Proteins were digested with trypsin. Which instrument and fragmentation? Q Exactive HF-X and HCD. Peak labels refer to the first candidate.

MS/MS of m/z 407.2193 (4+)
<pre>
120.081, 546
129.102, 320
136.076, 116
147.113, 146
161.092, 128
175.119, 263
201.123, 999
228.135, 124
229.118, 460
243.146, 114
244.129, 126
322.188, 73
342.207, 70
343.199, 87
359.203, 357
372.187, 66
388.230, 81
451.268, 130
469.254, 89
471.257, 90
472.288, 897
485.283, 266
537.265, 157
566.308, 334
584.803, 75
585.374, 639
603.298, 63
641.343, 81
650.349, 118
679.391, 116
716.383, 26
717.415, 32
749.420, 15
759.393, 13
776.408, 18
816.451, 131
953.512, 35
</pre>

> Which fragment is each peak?
175.119	y1 +R
322.188	y2 +F
469.254	y3 +F
566.308	y4 +P
679.391	y5 +L
816.451	y6 +H
953.512	y7 +H
584.803	y9++ +SQ
641.343	y10++ +L
161.092	a2
244.129	internal SGV
120.081	F immonium

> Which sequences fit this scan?
TSGVLSQHHLPFFR (high, 99%)

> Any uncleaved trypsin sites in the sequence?
No missed sites.

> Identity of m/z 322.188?
m/z 322.188 represents y2, namely the last 2 residues (FR), charge 1+.

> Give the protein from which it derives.
Isoform 2 of Dual specificity mitogen-activated protein kinase kinase 7 (Map2k7, Q8CE90-2), residues 406 to 419 (not unique: other genes encoding it, 1).